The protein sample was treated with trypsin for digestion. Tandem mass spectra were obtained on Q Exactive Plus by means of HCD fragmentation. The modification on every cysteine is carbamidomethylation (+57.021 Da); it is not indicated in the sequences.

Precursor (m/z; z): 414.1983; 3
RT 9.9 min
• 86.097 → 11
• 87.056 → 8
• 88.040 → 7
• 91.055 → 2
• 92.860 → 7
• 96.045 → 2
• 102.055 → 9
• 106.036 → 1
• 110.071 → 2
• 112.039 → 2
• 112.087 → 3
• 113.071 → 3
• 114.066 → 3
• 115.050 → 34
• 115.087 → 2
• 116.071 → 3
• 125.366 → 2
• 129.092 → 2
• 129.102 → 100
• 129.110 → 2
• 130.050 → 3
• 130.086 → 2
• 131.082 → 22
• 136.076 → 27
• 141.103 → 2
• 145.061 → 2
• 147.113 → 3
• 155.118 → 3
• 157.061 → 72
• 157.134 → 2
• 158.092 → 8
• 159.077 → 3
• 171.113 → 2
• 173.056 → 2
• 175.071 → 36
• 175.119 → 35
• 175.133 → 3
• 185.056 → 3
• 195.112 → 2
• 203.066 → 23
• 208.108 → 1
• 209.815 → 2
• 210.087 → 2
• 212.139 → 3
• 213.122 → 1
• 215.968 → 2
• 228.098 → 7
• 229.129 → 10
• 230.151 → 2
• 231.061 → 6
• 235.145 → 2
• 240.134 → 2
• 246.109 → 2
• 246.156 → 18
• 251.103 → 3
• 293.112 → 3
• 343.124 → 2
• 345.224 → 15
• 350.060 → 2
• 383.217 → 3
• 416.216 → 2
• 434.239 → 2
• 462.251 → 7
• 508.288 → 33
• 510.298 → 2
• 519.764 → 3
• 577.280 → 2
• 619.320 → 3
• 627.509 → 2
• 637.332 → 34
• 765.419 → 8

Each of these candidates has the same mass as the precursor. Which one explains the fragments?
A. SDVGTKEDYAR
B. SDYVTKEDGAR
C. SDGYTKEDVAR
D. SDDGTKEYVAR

Candidate D. Matched b and y ion counts: 5 for A, 5 for B, 6 for C and 11 for D.

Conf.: confident, 99%
Peak labels: 175.119 is y1 +R, 246.156 is y2 +A, 345.224 is y3 +V, 508.288 is y4 +Y, 637.332 is y5 +E, 765.419 is y6 +K, 383.217 is y6^2, 462.251 is y8^2 +GT, 519.764 is y9^2 +D, 577.280 is y10^2 +D, 203.066 is b2 +SD, 158.092 is y1-NH3, 229.129 is y2-NH3, 619.320 is y5-H2O, 185.056 is b2-H2O, 175.071 is a2, 131.082 is internal GT-CO, 145.061 is internal DG-CO, 159.077 is internal GT, 171.113 is internal VA, 173.056 is internal DG, 212.139 is internal TK-H2O, 230.151 is internal TK, 231.061 is internal DD, 293.112 is internal EY, 416.216 is internal GTKE, 88.040 is Imm-D, 102.055 is Imm-E, 112.087 is Imm-R-NH3, 136.076 is Imm-Y